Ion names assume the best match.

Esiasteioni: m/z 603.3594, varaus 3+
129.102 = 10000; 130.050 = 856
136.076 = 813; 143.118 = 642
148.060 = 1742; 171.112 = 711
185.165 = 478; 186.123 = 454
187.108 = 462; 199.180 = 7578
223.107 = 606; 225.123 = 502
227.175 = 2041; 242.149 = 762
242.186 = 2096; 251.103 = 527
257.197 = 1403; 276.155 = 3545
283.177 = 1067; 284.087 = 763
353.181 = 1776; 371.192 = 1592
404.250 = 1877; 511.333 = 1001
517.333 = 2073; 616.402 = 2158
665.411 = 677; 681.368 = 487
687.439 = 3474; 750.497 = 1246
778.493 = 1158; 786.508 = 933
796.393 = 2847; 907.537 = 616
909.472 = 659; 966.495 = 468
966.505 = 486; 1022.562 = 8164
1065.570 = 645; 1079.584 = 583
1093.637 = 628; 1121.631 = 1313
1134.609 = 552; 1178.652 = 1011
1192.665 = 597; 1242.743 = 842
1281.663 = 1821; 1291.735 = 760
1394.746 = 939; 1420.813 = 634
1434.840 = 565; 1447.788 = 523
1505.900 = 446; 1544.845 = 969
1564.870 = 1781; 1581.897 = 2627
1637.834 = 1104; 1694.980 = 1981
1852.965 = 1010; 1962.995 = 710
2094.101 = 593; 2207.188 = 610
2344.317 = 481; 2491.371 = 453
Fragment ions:
ion	m/z
y1-H2O	130.05
int(GI-CO)	143.12
y1	148.06
int(GI)	171.11
a2	199.18
b2	227.18
int(LQ)	242.15
int(LK)	242.19
int(KK)	257.20
y2	276.16
y3	404.25
b4	511.33
y4	517.33
y5	616.40
b6	665.41
y6	687.44
a7	750.50
b7	778.49
y7	786.51
b8	907.54
b9	1022.56
a10	1093.64
b10	1121.63
b11	1192.67
b12	1291.74
y14-NH3	1564.87
y14	1581.90
y15	1694.98
Interpretation: LLQRPGIEDVAVLKKE (0.99)
Elemental formula: C81H142N22O24 | Mass error: -0.2 ppm | Cleavages seen: 13 of 15 | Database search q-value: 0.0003 | Protein: Early endosome antigen 1 (EEA1, Q15075) | Protein positions: 214-229 | Species: Homo sapiens | Measured neutral mass: 1807.056 Da | Stretches of unproven order: Q3-R4, P5-G6

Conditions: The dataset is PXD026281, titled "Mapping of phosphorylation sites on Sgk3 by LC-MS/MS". Sample species: Homo sapiens. enzyme=Glu-C. Data were collected on Q Exactive. Fragment m/z values are singly charged equivalents where a charge could be assigned, and as recorded otherwise.